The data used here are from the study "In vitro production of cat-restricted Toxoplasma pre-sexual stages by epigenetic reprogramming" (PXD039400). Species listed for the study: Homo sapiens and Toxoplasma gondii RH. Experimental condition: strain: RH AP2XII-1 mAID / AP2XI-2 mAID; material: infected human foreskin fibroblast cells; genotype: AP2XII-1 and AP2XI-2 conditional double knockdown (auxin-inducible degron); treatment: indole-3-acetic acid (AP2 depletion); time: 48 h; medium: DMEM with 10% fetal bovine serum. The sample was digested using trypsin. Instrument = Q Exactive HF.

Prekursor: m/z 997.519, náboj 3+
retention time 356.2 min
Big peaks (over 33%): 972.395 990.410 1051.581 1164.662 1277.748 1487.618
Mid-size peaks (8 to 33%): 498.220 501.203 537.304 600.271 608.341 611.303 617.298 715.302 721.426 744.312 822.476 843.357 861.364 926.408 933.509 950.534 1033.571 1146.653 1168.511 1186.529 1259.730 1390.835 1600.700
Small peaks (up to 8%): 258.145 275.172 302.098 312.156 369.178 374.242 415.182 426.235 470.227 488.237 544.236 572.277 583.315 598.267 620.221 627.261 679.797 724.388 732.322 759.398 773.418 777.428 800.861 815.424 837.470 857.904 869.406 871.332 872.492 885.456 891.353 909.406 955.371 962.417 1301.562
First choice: QLEM(ox)VDEEPVDGELILLTQTIAYVQK
How sure: 0.99
Modified residues: oxidation on M4; Elemental formula: C132H216N30O46S; Monoisotopic mass: 2989.5206 Da; Matched intensity: 88%; Protein match: Brf1p family coiled coil protein (BN1205_023200, B9PGI8); Protein positions: 294-319
Marked peaks: 990.41 [b8], 1051.58 [y9], 1164.66 [y10], 1487.62 [b13], 1277.75 [y11], 972.40 [b8-H2O], 1186.53 [b10], 537.30 [y4], 822.48 [y7], 1600.70 [b14], 608.34 [y5], 950.53 [y8], 498.22 [internal PVDGE], 861.36 [b7], 1390.84 [y12], 721.43 [y6], 1168.51 [b10-H2O], 617.30 [b5], 1146.65 [y10-H2O], 1259.73 [y11-H2O], 933.51 [y8-NH3], 611.30 [internal PVDGEL], 501.20 [b4-NH3], 1033.57 [y9-H2O], 715.30 [b6-NH3], 600.27 [b5-NH3], 926.41 [b8-CH4SO], 843.36 [b7-H2O], 374.24 [y3], 732.32 [b6], 312.16 [internal PVD], 1301.56 [b11], 369.18 [internal PVDG], 275.17 [y2], 302.10 [internal DGE], 258.15 [y2-NH3], 962.42 [a8], 415.18 [internal DGEL]